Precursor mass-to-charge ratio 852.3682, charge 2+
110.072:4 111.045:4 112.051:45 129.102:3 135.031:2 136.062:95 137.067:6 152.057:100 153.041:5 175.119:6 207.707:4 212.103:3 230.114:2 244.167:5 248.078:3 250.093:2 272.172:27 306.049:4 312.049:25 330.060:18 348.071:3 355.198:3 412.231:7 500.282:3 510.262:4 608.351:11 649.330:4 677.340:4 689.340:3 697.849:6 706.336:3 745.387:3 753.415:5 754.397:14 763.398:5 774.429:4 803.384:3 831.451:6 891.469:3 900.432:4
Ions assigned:
m/z 175.119: y1
m/z 272.172: y2
m/z 706.336: y6
m/z 677.340: b7
m/z 412.231: y4-H3PO4
m/z 608.351: y6-H3PO4
m/z 900.432: b10-H3PO4
m/z 803.384: precursor-H3PO4²⁺
m/z 110.072: immonium H
Proposed sequence: LPNGASHGPS[+79.9663]PVAS[+79.9663]PR
Estimated confidence: medium, 80%
Runners-up: LPNGAS[+79.9663]HGPSPVAS[+79.9663]PR (very low, 10%)
The peaks do not settle the modification site.
Protein match: Bromo domain-containing protein (NCU09482, Q7SC01)
Taxon: Neurospora crassa
Observed mass: 1702.722 Da

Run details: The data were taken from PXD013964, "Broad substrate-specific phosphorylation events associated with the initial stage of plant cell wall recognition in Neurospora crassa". Source organism: Neurospora crassa. Experimental condition: strain: FGSC 2489; genotype: wild type; medium: Vogel's salts, pre-grown on 2% sucrose; treatment: cellobiose; dose: 0.5%; time: 2 minute; extract: IMAC phosphopeptide enrichment. Protein cleavage by trypsin. Which instrument? Q Exactive.